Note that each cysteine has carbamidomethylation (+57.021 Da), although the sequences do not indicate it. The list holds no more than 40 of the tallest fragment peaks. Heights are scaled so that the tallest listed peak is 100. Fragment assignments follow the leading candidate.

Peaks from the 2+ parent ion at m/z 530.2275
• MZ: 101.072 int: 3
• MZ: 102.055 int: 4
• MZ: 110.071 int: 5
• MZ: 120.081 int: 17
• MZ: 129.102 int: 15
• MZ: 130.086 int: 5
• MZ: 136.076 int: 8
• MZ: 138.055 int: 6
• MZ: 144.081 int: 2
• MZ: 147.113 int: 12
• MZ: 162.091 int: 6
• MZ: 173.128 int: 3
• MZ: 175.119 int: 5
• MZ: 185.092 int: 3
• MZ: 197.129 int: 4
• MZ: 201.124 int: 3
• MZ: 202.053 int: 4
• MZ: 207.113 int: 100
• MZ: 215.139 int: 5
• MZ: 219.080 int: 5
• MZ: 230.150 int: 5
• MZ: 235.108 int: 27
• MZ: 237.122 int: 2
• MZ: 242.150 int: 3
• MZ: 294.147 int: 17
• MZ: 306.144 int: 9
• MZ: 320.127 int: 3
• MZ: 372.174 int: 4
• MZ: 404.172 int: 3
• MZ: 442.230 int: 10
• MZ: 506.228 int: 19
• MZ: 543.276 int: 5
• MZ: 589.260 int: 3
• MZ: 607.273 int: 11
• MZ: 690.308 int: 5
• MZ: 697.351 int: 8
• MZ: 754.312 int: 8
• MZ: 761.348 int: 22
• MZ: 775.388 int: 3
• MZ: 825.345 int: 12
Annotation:
  147.113 y1 +K
  294.147 y2 +M(+15.99)
  506.228 y4 +PD
  607.273 y5 +T
  754.312 y6 +M(+15.99)
  825.345 y7 +A
  235.108 b2 +SF
  306.144 b3 +A
  129.102 y1-H2O
  130.086 y1-NH3
  230.150 y2-CH4SO
  442.230 y4-CH4SO
  543.276 y5-CH4SO
  589.260 y5-H2O
  690.308 y6-CH4SO
  761.348 y7-CH4SO
  404.172 y7-H2O++
  207.113 a2
  219.080 int AM(+15.99)
  320.127 int AM(+15.99)T
  120.081 immonium F
Putative peptide: SFAM(+15.99)TPDM(+15.99)K
Chance of being right: 99%
Modified residues: oxidation on M4 and oxidation on M8
Formula: C44H70N10O16S2
Explained intensity: 80%
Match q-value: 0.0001
Protein match: Transforming growth factor-beta-induced protein ig-h3 (tgfbi, Q7T1R2)
Position in protein: 417-425
Taxon: Danio rerio
Measured neutral mass: 1058.440 Da
Residues the ladder does not order: S1-F2, P6-D7

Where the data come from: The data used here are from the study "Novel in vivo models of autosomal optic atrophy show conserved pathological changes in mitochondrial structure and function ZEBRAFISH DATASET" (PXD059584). The material is from Danio rerio. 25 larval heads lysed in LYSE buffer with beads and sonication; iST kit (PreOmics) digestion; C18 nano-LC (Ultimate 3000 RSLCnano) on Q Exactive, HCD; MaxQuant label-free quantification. The proteins underwent trypsin digestion. Run on Q Exactive. Processing: isotope clusters collapsed and converted to charge 1; other peaks left as measured.